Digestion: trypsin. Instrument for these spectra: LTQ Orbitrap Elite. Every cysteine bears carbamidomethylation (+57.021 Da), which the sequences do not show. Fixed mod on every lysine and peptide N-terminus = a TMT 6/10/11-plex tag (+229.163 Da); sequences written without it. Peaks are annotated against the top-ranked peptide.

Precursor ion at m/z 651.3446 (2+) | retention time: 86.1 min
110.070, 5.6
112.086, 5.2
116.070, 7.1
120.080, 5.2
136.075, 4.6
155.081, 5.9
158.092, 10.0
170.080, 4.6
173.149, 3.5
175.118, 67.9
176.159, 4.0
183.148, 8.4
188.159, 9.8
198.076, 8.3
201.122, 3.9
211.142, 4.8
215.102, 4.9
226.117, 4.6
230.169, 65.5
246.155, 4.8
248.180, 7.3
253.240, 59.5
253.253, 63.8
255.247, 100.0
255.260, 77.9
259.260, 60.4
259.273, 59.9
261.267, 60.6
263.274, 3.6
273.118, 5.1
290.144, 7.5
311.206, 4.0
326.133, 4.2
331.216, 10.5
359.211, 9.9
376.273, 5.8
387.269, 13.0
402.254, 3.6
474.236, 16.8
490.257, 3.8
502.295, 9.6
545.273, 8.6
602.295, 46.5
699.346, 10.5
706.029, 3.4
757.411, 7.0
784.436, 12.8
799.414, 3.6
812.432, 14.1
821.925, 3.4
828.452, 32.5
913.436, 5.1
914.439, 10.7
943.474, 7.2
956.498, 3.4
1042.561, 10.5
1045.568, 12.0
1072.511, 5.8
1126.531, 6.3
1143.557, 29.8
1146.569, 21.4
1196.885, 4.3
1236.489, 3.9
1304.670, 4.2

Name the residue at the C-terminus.
Arginine (R)

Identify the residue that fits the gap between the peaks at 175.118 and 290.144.
The step is 115.026; aspartate (D) has residue mass 115.027 and matches it.

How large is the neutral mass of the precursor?
The m/z less the proton mass (1.00728), all multiplied by 2, is 1300.675 Da.

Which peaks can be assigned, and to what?
mz,ion
175.118,y1
290.144,y2
490.257,y4
757.411,y7
828.452,y8
943.474,y9
359.211,b1
474.236,b2
545.273,b3
602.295,b4
699.346,b5
812.432,b6
158.092,y1-NH3
273.118,y2-NH3
331.216,a1
784.436,a6
226.117,int AGP
112.086,immonium R-NH3
230.169,whole tag

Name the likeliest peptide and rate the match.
{"EDAGPILSDR": "confident, 99%"}

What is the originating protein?
Fe-containing alcohol dehydrogenase-like C-terminal domain-containing protein (MGAL_10B006719, A0A8B6GWF5), residues 54 to 63.